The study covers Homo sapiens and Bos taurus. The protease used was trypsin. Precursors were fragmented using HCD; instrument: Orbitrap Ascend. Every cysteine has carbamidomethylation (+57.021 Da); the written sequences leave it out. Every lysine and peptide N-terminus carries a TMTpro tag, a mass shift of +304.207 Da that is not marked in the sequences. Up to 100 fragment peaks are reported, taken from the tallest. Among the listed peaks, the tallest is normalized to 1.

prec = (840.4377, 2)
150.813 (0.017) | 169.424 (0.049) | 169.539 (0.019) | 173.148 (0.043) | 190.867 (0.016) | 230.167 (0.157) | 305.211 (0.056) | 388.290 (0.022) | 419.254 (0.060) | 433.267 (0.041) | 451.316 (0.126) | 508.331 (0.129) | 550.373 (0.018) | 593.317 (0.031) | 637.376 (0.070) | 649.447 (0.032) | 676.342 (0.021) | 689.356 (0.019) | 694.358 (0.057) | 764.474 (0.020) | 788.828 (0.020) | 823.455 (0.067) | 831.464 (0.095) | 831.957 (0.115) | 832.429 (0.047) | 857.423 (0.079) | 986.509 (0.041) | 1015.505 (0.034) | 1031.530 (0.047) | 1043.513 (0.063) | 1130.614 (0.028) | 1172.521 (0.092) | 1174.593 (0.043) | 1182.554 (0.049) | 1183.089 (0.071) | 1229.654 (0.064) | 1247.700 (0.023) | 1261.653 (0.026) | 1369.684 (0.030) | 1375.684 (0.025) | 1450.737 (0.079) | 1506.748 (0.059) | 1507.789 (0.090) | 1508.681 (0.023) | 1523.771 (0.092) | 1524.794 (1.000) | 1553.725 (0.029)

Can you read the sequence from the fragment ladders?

The precursor m/z of 840.4377 at charge 2+ translates to a neutral mass of 1678.861 Da.

Stepping through the y ions from the C-terminus, beginning from water plus a proton (19.018):
y1 451.316: +432.298 = K(+304.21)
y2 508.331: +57.015 = G
y3 637.376: +129.045 = E
y4 823.455: +186.079 = W
y5 986.509: +163.054 = Y
y7 1174.593: +188.084 = a gap, perhaps S + T
The gap from the last y ion to the whole peptide (MH+) is 505.28, which corresponds to a gap, perhaps N + S, after taking off the terminal +304.21

b series, read from the N-terminus, starting from a proton (1.007):
b1 419.254: +418.247 = N with the terminal +304.21
b3 593.317: +174.063 = possibly S + S
b4 694.358: +101.041 = T
b5 857.423: +163.065 = Y
b6 1043.513: +186.090 = W
Gap between the last b ion and the whole peptide (MH+, less water): 618.34 = an open gap

b 419.254 plus y 1174.593 differs from the neutral mass plus two protons by 87.03 = S
b 593.317 plus y 1174.593 differs from the neutral mass plus two protons by 87.03 = S

NSSTYWEGK, calculated mass 1678.881 Da, is the peptide that was matched.

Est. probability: 0.99
Explained peaks: {"intact tag": 305.211, "b1": 419.254, "y1": 451.316, "y2": 508.331, "b3": 593.317, "y3": 637.376, "b4-H2O": 676.342, "b4": 694.358, "y4": 823.455, "b5": 857.423, "y5": 986.509, "a6": 1015.505, "b6": 1043.513, "y7": 1174.593}